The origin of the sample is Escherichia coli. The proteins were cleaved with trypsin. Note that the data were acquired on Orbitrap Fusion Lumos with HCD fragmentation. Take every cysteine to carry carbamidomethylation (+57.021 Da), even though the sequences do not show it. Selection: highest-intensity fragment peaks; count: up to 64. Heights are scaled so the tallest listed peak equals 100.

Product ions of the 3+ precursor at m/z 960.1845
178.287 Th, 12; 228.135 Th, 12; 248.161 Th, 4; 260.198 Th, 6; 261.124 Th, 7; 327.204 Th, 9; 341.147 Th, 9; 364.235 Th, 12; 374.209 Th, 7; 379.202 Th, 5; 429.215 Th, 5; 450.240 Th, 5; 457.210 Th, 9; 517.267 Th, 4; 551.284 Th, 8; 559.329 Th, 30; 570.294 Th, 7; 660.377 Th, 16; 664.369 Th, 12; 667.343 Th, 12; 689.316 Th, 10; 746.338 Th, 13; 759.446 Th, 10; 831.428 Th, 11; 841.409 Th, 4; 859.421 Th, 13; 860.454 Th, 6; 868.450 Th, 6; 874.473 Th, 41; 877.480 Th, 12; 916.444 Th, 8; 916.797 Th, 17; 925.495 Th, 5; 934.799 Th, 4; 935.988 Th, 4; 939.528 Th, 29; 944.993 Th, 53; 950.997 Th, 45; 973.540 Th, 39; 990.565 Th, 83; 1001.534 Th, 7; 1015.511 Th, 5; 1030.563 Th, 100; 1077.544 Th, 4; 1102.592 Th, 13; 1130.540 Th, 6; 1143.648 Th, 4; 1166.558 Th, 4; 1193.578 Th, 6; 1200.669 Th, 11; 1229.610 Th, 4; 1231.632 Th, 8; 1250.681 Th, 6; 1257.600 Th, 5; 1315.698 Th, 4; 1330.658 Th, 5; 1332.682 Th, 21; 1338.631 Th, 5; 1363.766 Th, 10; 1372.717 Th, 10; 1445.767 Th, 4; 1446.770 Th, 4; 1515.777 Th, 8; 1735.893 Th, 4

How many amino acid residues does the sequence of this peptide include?
It has 27 residues.

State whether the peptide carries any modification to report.
Yes, modified as follows: methylation on E13.

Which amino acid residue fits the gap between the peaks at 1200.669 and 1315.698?
Observed 115.029, residue mass 115.027, matched to aspartate (D).

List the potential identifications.
1) LNVPENPIIPYIE(me)GDGIGVDVTPAMLK - 90%

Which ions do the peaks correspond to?
  228.135 b2
  260.198 y2
  261.124 internal PY
  327.204 b3
  341.147 internal PEN
  374.209 y3-NH3
  517.267 internal PYIE(me)
  551.284 internal PENPI
  559.329 y5
  660.377 y6
  664.369 internal PENPII
  667.343 b6
  689.316 internal PYIE(me)GD
  759.446 y7
  860.454 b8-NH3
  874.473 y8
  877.480 b8
  935.988 y18-H2O++
  944.993 y18++
  973.540 y9
  990.565 b9
  1001.534 y19++
  1030.563 y10
  1143.648 y11
  1200.669 y12
  1250.681 b11
  1315.698 y13
  1363.766 b12
  1372.717 y14
  1515.777 y15
  1735.893 b16

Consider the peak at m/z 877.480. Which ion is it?
The annotation at m/z 877.480 is b8, which stands for the first 8 residues (LNVPENPI), charge 1+.